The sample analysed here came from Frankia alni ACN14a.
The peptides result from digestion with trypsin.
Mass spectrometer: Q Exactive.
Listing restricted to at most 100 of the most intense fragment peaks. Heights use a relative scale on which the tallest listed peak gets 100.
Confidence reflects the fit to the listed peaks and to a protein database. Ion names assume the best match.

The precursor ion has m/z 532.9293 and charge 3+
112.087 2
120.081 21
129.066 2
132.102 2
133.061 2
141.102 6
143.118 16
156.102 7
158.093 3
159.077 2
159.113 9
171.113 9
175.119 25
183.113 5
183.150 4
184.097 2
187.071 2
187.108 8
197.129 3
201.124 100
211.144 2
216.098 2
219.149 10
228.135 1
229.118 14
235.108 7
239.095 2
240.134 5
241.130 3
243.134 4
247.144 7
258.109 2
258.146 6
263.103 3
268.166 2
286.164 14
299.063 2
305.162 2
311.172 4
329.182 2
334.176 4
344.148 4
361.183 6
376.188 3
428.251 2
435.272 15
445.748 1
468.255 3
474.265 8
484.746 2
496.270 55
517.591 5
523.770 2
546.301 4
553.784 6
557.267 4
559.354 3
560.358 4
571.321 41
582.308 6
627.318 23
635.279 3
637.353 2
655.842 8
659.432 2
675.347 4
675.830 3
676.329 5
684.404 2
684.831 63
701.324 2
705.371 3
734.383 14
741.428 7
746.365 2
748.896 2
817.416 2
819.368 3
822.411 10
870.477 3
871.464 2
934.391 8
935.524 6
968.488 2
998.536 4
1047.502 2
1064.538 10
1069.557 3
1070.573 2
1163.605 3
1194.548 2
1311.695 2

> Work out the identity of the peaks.
a2	201.12
y11++	684.83
y8++	496.27
y1	175.12
y10++	627.32
Imm-F	120.08
y3	435.27
b2	229.12
y6	734.38
int DF-CO	235.11
y9++	553.78
b3	344.15
int IDF	376.19
y1-NH3	158.09
int DF	263.10
y11-H2O++	675.83
y2-NH3	305.16
Imm-R-NH3	112.09
y7++	445.75

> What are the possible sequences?
DIDFDTRPSDLFR (99%)
Probably co-isolated: VSVFVELFEKNER [z=3] - b2 187.11, y4 546.30, y5 675.35, y6 822.41, y8 1064.54, y9 1163.61